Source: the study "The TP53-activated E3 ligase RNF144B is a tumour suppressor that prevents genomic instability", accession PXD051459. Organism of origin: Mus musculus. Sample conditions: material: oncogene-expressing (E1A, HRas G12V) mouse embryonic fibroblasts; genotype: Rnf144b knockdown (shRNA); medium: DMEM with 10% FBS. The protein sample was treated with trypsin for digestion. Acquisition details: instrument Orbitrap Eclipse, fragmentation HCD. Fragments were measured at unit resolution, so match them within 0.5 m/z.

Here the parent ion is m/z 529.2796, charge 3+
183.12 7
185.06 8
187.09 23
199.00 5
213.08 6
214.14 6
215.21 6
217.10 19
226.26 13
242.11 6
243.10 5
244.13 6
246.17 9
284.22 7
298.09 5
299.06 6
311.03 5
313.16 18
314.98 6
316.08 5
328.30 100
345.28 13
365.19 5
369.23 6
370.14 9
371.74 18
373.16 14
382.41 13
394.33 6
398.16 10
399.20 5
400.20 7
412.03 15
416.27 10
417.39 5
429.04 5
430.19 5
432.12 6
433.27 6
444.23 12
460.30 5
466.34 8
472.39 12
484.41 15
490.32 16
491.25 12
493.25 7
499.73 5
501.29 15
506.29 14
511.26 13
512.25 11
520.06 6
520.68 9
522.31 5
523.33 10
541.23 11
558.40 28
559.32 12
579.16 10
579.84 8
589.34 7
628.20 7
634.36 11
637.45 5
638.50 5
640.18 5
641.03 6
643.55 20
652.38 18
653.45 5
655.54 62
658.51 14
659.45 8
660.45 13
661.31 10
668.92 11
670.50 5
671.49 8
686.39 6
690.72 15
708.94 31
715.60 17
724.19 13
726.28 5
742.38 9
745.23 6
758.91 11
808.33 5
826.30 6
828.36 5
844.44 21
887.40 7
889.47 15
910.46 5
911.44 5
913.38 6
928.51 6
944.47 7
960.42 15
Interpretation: VPQFSVGESPGGVTPK (99%)
Elemental formula: C71H112N18O23
Calculated monoisotopic mass: 1584.8148 Da
Backbone bonds with an ion: 10 of 15
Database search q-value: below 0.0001
Observed mass: 1584.817 Da
Order not shown by the fragments: V1-F4, S5-V6, P15-K16
Assignments: y(2)-H2O+ (226.26), y(2)+ (244.13), y(7)++ or y(3)-NH3+ (328.30), y(3)+ (345.28), y(8)++ (371.74), y(4)+ (444.23), b(9)++ (466.34), b(4)+ (472.39), y(5)+ (501.29), y(6)+ (558.40), y(7)-H2O+ (637.45), y(7)+ (655.54), b(6)+ (658.51), b(6)+ isotope (659.45), b(7)+ (715.60), y(8)+ (742.38), b(8)+ (844.44), y(10)+ (928.51)